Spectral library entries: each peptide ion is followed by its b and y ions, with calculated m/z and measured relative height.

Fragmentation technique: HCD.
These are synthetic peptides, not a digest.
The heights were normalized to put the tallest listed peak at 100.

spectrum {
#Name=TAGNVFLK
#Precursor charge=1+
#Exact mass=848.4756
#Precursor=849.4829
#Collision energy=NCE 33
m/z (Th)	height	ion
147.113	35.0	y(1)
173.092	24.0	b(2)
230.114	6.0	b(3)
260.197	29.0	y(2)
344.156	75.0	b(4)
407.265	100.0	y(3)
443.225	71.0	b(5)
506.334	29.0	y(4)
590.293	33.0	b(6)
620.377	10.0	y(5)
677.398	25.0	y(6)
703.377	13.0	b(7)
748.435	12.0	y(7)
}

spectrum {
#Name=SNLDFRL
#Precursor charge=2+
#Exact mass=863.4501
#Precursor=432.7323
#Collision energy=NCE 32
m/z (Th)	height	ion
132.102	6.0	y(1)
202.082	41.0	b(2)
288.203	6.0	y(2)
435.271	100.0	y(3)
550.298	50.0	y(4)
663.382	33.0	y(5)
777.425	4.0	y(6)
}

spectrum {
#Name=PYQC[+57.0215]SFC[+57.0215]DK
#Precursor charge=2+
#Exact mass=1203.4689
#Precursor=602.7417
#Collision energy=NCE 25
m/z (Th)	height	ion
147.113	8.0	y(1)
261.123	50.0	b(2)
262.140	9.0	y(2)
389.182	28.0	b(3)
422.170	14.0	y(3)
472.684	10.0	y(7)++
549.213	8.0	b(4)
554.215	19.0	y(8)++
569.239	10.0	y(4)
636.245	2.0	b(5)
656.271	24.0	y(5)
783.313	3.0	b(6)
816.302	62.0	y(6)
944.360	100.0	y(7)
1058.371	11.0	b(8)
1107.423	60.0	y(8)
}

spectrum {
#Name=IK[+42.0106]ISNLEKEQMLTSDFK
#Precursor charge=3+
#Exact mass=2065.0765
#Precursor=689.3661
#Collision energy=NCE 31
m/z (Th)	height	ion
147.113	12.0	y(1)
284.197	70.0	b(2)
294.181	39.0	y(2)
397.281	15.0	b(3)
409.208	4.0	y(3)
496.240	15.0	y(4)
597.288	16.0	y(5)
613.808	13.0	y(10)++
710.372	17.0	y(6)
791.893	15.0	y(13)++
835.409	57.0	y(14)++
841.412	18.0	y(7)
891.951	100.0	y(15)++
969.471	11.0	y(8)
977.004	33.0	y(16)++
1098.514	23.0	y(9)
1226.609	12.0	y(10)
1355.651	4.0	y(11)
}

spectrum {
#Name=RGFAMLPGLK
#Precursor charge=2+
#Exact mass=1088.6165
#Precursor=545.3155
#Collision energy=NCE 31
m/z (Th)	height	ion
147.113	50.0	y(1)
260.197	17.0	y(2)
317.218	7.0	y(3)
338.684	3.0	b(6)++
387.210	3.0	b(7)++
414.271	79.0	y(4)
415.721	6.0	b(8)++
432.235	2.0	b(4)
527.355	5.0	y(5)
563.276	27.0	b(5)
676.360	100.0	b(6)
830.434	73.0	b(8)
933.523	3.0	y(9)
943.518	46.0	b(9)
}

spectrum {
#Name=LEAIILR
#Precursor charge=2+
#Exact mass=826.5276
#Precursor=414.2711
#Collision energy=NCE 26
m/z (Th)	height	ion
175.119	3.0	y(1)
243.134	35.0	b(2)
288.203	4.0	y(2)
314.171	10.0	b(3)
401.287	15.0	y(3)
427.255	2.0	b(4)
514.371	16.0	y(4)
585.408	100.0	y(5)
714.451	28.0	y(6)
}

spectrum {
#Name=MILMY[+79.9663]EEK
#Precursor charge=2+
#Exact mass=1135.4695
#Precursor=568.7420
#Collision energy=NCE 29
m/z (Th)	height	ion
147.113	1.0	y(1)
245.132	28.0	b(2)
276.155	2.0	y(2)
358.216	5.0	b(3)
405.198	2.0	y(3)
446.680	9.0	y(6)++
503.222	2.0	y(7)++
648.228	14.0	y(4)
779.268	30.0	y(5)
892.352	100.0	y(6)
1005.436	13.0	y(7)
}

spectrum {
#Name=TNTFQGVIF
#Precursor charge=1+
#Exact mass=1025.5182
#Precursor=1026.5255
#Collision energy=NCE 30
m/z (Th)	height	ion
216.098	87.0	b(2)
317.146	100.0	b(3)
464.214	26.0	b(4)
649.294	45.0	b(6)
748.362	24.0	b(7)
}

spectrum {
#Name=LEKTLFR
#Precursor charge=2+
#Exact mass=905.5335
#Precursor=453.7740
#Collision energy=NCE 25
m/z (Th)	height	ion
175.119	7.0	y(1)
243.134	35.0	b(2)
322.187	8.0	y(2)
332.711	64.0	y(5)++
371.229	4.0	b(3)
397.232	22.0	y(6)++
435.271	17.0	y(3)
472.277	5.0	b(4)
536.319	77.0	y(4)
585.361	1.0	b(5)
664.414	100.0	y(5)
732.429	2.0	b(6)
793.457	25.0	y(6)
}

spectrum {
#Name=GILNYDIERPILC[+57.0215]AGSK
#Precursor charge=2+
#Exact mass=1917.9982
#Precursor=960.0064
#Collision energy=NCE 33
m/z (Th)	height	ion
147.113	37.0	y(1)
171.113	56.0	b(2)
234.145	44.0	y(2)
284.197	46.0	b(3)
291.166	74.0	y(3)
362.203	66.0	y(4)
398.240	23.0	b(4)
501.282	3.0	y(9)++
522.234	70.0	y(5)
561.303	14.0	b(5)
622.345	26.0	y(11)++
635.318	46.0	y(6)
676.330	12.0	b(6)
679.858	11.0	y(12)++
761.390	34.0	y(13)++
789.414	5.0	b(7)
818.412	67.0	y(14)++
845.455	47.0	y(8)
874.954	100.0	y(15)++
931.496	4.0	y(16)++
1001.556	52.0	y(9)
1074.558	37.0	b(9)
1130.599	40.0	y(10)
1243.683	48.0	y(11)
1284.695	23.0	b(11)
1358.710	68.0	y(12)
1397.779	30.0	b(12)
1521.773	33.0	y(13)
1557.809	12.0	b(13)
1628.846	10.0	b(14)
1635.816	29.0	y(14)
1685.868	6.0	b(15)
}

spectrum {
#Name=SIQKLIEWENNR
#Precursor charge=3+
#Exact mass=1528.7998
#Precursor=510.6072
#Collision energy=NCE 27
m/z (Th)	height	ion
175.119	4.8	y(1)
201.123	46.8	b(2)
266.627	1.6	y(4)++
285.684	1.6	b(5)++
289.162	8.1	y(2)
329.182	9.7	b(3)
359.667	21.0	y(5)++
403.205	67.7	y(3)
406.747	3.2	b(7)++
457.277	8.1	b(4)
499.787	3.2	b(8)++
532.247	90.3	y(4)
570.361	37.1	b(5)
601.320	32.3	y(9)++
665.349	96.8	y(10)++
683.445	22.6	b(6)
718.327	100.0	y(5)
721.891	3.2	y(11)++
812.488	29.0	b(7)
847.369	46.8	y(6)
960.453	19.4	y(7)
998.567	4.8	b(8)
1073.537	19.4	y(8)
}

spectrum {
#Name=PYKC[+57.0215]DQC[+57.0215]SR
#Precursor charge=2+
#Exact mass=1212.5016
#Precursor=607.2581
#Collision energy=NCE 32
m/z (Th)	height	ion
175.119	8.0	y(1)
261.123	22.0	b(2)
262.151	4.0	y(2)
389.218	7.0	b(3)
413.153	2.0	y(6)++
422.182	4.0	y(3)
477.200	61.0	y(7)++
549.249	4.0	b(4)
550.240	32.0	y(4)
558.732	40.0	y(8)++
664.276	8.0	b(5)
665.267	31.0	y(5)
825.298	100.0	y(6)
953.393	72.0	y(7)
1116.456	27.0	y(8)
}